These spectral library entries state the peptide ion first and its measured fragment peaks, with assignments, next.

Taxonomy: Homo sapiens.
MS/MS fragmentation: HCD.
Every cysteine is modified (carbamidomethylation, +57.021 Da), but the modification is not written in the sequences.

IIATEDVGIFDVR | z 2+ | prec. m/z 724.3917
101.0716 8.7
110.0716 14.0
120.0810 46.6 imm(F)
129.1024 36.1 int VG-CO
130.0865 10.3
136.0757 19.8
147.1128 21.4
157.0970 15.7 int VG
173.0923 9.4 int AT
173.1283 21.2
175.1191 41.5 y1
185.1285 7.7 int IA
199.1805 100.0 a2
201.1233 16.3
227.1754 54.0 b2
244.1662 9.7
270.1806 18.8 int VGI
274.1871 72.6 y2
292.1653 8.5
298.2124 11.1 b3
316.1493 11.9
419.2399 61.8
515.2947 11.5
536.2808 9.4 y4
706.3891 41.3 y6
708.3906 9.5
743.4171 13.0
791.4067 13.4
805.4589 31.2 y7
836.4509 12.7
907.4839 12.2
920.4806 30.7 y8
962.4473 7.9
1020.5495 9.3
1026.5365 18.3
1027.5408 53.7
1049.5234 21.2 y9
1107.5417 9.7
1150.5715 28.9 y10
1221.6121 85.3 y11
Match probability: 99%